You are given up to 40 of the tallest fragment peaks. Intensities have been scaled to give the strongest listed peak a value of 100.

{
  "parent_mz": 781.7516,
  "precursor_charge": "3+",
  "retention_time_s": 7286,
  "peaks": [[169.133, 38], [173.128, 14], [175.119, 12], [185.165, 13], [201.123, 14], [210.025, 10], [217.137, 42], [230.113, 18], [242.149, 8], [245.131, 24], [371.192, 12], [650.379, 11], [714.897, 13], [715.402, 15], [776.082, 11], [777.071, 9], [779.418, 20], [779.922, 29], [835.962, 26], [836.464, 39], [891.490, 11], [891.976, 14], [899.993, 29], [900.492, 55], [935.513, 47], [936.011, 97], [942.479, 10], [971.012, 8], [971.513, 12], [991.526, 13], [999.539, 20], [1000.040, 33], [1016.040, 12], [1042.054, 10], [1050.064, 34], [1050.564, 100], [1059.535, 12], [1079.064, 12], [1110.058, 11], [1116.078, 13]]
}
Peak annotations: y1 175.119, y12(2+) 650.379, y13(2+) 714.897, y14(2+) 779.418, y15(2+) 835.962, y16(2+) 899.993, y17(2+) 935.513, y18(2+) 999.539, y19(2+) 1050.064, b2 245.131, a2 217.137, precursor-17(3+) 776.082, int QLE 371.192, y13(2+) isotope 715.402, y14(2+) isotope 779.922, y15(2+) isotope 836.464, y16(2+) isotope 900.492, y17(2+) isotope 936.011, y18(2+) isotope 1000.040
Peptide matches:
- LMTQAQLEEATRQAVEAAKVR, probability 90%
PTMs: none
Error: -2.0 ppm
Bonds covered: 9 of 20
Protein match: Small ribosomal subunit protein mS22 (MRPS22, P82650)
Protein positions: 105-125
Precursor neutral mass: 2342.233 Da

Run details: Species listed for the study: Homo sapiens and Mus musculus. The proteins had been digested by trypsin. The data come from Q Exactive.